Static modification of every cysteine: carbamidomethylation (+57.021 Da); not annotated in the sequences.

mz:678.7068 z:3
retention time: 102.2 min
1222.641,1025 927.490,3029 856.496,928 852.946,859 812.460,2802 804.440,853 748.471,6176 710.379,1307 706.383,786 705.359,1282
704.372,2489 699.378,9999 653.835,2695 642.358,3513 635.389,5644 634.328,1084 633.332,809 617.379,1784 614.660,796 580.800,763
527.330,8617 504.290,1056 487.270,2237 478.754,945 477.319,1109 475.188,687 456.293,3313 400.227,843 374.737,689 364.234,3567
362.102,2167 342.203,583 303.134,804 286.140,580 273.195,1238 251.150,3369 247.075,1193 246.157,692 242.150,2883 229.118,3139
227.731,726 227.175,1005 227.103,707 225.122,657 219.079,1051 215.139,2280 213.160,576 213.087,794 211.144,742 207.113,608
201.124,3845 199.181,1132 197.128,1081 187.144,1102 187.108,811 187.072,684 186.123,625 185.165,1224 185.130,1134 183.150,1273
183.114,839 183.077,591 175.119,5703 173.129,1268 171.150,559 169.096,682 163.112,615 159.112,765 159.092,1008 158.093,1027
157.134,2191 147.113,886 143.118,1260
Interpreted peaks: 175.119 y1 +R | 246.157 y2 +A | 456.293 y4 +PL | 527.330 y5 +A | 642.358 y6 +D | 699.378 y7 +G | 812.460 y8 +L | 927.490 y9 +D | 251.150 b2 +LH | 364.234 b3 +I | 477.319 b4 +I | 635.389 b6 +SA | 748.471 b7 +I | 374.737 b7++ | 1222.641 b11 | 158.093 y1-NH3 | 617.379 b6-H2O | 157.134 internal-AI-CO | 169.096 internal-AP | 173.129 internal-IS-CO | 183.114 internal-IS-H2O | 183.150 internal-PL-CO | 185.130 internal-AI | 187.072 internal-DA | 199.181 internal-II-CO | 201.124 internal-IS | 211.144 internal-PL | 219.079 internal-DM-CO | 227.175 internal-II | 229.118 internal-ID | 247.075 internal-DM | 286.140 internal-DLG | 342.203 internal-IID | 362.102 internal-DMD | 475.188 internal-IDMD
Peptide: LHIISAIIDMDLGDAPLAR, firm
Calculated monoisotopic mass: 2033.0979 Da
Intensity explained: 67%
Measured neutral mass: 2033.099 Da
Order not shown by the fragments: L1-H2, S5-A6, I8-M10, P16-L17

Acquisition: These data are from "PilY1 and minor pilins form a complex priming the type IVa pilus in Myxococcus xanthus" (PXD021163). The sample comes from Myxococcus xanthus DK 1622. Sample conditions: strain: DK1622 derivative. Cleavage enzyme: trypsin. The data come from Q Exactive.